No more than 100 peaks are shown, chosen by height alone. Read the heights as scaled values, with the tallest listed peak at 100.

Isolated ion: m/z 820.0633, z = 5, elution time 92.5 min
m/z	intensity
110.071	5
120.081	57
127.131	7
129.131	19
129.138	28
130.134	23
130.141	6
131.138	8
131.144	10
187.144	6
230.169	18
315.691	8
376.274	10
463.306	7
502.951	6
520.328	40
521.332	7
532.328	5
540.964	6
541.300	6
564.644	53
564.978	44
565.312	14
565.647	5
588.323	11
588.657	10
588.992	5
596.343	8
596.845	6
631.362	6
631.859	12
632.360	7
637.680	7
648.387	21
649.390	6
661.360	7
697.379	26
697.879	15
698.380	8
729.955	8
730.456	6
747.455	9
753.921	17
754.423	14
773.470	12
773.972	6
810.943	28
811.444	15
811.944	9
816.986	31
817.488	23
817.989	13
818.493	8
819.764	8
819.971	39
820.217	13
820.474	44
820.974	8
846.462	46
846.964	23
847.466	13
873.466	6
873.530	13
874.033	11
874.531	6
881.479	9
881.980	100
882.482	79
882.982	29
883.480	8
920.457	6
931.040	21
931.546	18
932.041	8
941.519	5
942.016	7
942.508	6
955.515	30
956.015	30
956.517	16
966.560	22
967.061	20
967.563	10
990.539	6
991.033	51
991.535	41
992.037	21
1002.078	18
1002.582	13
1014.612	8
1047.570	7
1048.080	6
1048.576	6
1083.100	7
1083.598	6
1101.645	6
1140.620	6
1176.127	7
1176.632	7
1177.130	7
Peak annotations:
y(1)	376.27
y(2)	463.31
y(3)	520.33
y(4)	648.39
y(5)	747.46
y(8)	1014.61
y(9)	1101.65
y(10)^2	729.96
y(11)^2	773.47
y(12)^2	816.99
y(13)^2	873.53
y(14)^2	931.04
y(15)^2	966.56
y(16)^2	1002.08
b(6)^2	596.34
b(7)^2	631.86
b(8)^2	697.38
b(9)^2	753.92
b(10)^2	810.94
b(11)^2	846.46
b(12)^2	881.98
b(13)^2	955.52
b(14)^2	991.03
b(15)^2	1047.57
b(16)^2	1083.10
b(18)^2	1176.13
y(4)-NH3	631.36
y(4)-H2O^2	315.69
b(12)-NH3^2	873.47
internal-SSK(+229.16)	532.33
immonium F	120.08
intact tag	230.17
reporter	127.13
reporter	129.13
reporter	129.14
reporter	130.13
reporter	130.14
reporter	131.14
reporter	131.14
y(3)+i	521.33
b(6)^2+i	596.85
b(7)^2+i	632.36
y(4)+i	649.39
b(8)^2+i	697.88
b(8)^2+2i	698.38
y(10)^2+i	730.46
b(9)^2+i	754.42
y(11)^2+i	773.97
b(10)^2+i	811.44
b(10)^2+2i	811.94
y(12)^2+i	817.49
y(12)^2+2i	817.99
y(12)^2+3i	818.49
b(11)^2+i	846.96
b(11)^2+2i	847.47
y(13)^2+i	874.03
y(13)^2+2i	874.53
b(12)^2+i	882.48
b(12)^2+2i	882.98
b(12)^2+3i	883.48
y(14)^2+i	931.55
y(14)^2+2i	932.04
b(13)^2+i	956.02
b(13)^2+2i	956.52
y(15)^2+i	967.06
y(15)^2+2i	967.56
b(14)^2+i	991.54
b(14)^2+2i	992.04
y(16)^2+i	1002.58
b(15)^2+i	1048.08
b(15)^2+2i	1048.58
b(16)^2+i	1083.60
b(18)^2+i	1176.63
b(18)^2+2i	1177.13
Suggested sequence: (+229.16)-VFQDK(+229.16)DAMLNAAFALAADISSK(+229.16)SPVAVQGSK(+229.16)
Estimated probability: 0.99
Modifications: a TMT 6/10/11-plex tag on the N-terminus, a TMT 6/10/11-plex tag on K5, a TMT 6/10/11-plex tag on K22 and a TMT 6/10/11-plex tag on K31 | Formula: C172[13C]16H307N41[15N]4O53S | Share of listed intensity explained: 79% | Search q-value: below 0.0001 | From protein: Delta(3,5)-Delta(2,4)-dienoyl-CoA isomerase, mitochondrial (Ech1, O35459) | Position in protein: 245-275 | Species: Mus musculus | Neutral mass: 4095.280 Da

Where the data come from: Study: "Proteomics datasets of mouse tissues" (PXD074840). organism=Mus musculus. Recorded for this sample: strain: C57BL/6N; sex: male and female mixed in TMT set. The digestion used trypsin. The instrument was Orbitrap Exploris 240, and the fragmentation method was HCD.